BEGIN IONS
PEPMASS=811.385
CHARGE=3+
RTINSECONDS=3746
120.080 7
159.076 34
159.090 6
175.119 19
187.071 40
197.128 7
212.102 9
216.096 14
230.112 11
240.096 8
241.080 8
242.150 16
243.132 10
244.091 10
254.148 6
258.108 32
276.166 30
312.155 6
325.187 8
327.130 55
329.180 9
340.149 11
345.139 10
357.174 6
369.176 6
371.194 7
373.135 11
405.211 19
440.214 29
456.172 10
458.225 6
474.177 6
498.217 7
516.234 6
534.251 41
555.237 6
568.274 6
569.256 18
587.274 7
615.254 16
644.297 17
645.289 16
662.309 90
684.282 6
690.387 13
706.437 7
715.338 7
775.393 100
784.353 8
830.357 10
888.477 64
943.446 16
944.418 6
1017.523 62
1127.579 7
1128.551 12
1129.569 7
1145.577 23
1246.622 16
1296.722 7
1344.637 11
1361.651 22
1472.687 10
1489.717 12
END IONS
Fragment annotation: no assignments
Proposed sequence: unassigned
Precursor neutral mass: 2431.133 Da

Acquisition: Protein cleavage by trypsin. Acquisition: HCD on Orbitrap Fusion Lumos.